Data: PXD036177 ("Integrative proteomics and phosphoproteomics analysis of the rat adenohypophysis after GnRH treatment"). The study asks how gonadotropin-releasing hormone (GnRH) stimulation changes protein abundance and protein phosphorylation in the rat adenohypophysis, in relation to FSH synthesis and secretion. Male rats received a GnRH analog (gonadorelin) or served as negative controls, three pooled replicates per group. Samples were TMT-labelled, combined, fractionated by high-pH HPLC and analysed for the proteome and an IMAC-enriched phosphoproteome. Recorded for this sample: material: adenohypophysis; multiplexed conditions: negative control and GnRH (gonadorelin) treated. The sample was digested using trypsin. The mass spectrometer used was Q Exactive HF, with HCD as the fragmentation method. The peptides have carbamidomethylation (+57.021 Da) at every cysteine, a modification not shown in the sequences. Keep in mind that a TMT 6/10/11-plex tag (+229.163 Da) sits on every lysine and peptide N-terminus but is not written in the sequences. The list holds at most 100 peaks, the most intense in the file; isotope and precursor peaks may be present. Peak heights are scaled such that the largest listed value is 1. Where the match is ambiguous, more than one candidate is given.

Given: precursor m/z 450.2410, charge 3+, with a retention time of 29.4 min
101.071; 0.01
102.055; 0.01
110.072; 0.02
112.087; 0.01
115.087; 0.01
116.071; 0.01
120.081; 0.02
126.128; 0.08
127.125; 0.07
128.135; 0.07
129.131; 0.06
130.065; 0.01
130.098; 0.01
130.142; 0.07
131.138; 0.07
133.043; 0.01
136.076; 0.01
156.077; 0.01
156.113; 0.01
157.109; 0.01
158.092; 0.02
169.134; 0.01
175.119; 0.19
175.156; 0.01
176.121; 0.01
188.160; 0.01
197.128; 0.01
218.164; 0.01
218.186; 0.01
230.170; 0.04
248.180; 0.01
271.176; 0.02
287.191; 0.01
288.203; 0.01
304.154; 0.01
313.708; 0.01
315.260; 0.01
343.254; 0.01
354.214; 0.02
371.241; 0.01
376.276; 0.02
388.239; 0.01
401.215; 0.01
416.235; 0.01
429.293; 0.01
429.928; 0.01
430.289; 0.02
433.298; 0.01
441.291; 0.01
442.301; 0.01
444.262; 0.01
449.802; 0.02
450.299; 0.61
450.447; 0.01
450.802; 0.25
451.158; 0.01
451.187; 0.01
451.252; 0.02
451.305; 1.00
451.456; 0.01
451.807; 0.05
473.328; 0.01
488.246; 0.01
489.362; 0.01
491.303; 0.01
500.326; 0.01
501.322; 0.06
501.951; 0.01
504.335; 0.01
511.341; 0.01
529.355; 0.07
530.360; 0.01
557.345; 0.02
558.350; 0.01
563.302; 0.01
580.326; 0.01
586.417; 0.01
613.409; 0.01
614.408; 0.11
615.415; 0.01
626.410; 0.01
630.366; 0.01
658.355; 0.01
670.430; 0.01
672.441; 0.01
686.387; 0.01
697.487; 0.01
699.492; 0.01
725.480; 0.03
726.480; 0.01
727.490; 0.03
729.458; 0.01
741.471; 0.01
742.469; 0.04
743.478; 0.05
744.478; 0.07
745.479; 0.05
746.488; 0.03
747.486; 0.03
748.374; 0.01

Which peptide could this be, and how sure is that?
{"ADFQGISPER": 0.99}

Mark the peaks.
y1 = 175.119, reporter ion = 126.128, reporter ion = 127.125, reporter ion = 128.135, reporter ion = 130.142, reporter ion = 131.138, reporter ion = 129.131, intact tag = 230.170, y1-NH3 = 158.092, immonium F = 120.081, y4 = 488.246, b2 = 416.235, immonium R-NH3 = 112.087, y6 = 658.355, a2 = 388.239, y3 = 401.215, b5 = 748.374, immonium E = 102.055, b3 = 563.302, immonium Q = 101.071, y1-H2O = 157.109, y1 13C = 176.121

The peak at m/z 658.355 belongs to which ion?
The annotation at m/z 658.355 is y6, which stands for the last 6 residues (GISPER), charge 1+.

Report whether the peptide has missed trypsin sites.
None were missed.

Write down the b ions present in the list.
b2, b3 and b5.